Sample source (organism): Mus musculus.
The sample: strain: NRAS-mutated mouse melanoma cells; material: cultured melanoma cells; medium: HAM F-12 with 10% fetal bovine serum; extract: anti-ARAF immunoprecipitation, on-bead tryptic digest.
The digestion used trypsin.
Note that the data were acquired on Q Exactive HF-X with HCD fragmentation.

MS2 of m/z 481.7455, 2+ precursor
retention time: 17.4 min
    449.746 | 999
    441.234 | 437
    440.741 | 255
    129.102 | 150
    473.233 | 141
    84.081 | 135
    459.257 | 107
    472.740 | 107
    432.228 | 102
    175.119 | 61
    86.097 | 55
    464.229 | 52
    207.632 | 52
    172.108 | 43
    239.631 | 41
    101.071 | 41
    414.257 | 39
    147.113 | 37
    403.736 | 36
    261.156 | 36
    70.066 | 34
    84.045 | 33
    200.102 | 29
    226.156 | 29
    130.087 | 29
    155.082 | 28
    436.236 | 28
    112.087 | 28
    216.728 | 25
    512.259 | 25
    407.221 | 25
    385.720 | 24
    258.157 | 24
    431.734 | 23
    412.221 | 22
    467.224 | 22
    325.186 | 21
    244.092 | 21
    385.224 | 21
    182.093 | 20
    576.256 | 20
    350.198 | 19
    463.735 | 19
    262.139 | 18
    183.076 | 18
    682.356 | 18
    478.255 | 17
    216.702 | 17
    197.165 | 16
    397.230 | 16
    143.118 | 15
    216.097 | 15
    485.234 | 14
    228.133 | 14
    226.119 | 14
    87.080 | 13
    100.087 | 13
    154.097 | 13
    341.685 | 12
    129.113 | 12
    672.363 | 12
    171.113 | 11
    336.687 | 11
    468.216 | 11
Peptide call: QAGLDRM[Oxidation]R (0.90)
PTMs: oxidation on M7 | Molecular formula: C37H67N15O13S | Explained intensity: 46% | Backbone bonds with an ion: 3 of 7 | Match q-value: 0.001 | Source protein: Heterogeneous nuclear ribonucleoprotein F (Hnrnpf, Q9Z2X1) | Taxon: Mus musculus
Peak labels:
449.75 precursor-CH4SO^2+
473.23 precursor-NH3^2+
472.74 precursor-H2O^2+
175.12 y1
86.10 imm. L/I
172.11 a2
101.07 a1
414.26 y3-CH4SO
84.05 imm. Q-NH3
200.10 b2
112.09 imm. R-NH3
258.16 y2-CH4SO
467.22 b5-H2O
182.09 b2-H2O
576.26 y4-NH3
183.08 b2-NH3
478.26 y3
485.23 b5
129.11 imm. R
468.22 b5-NH3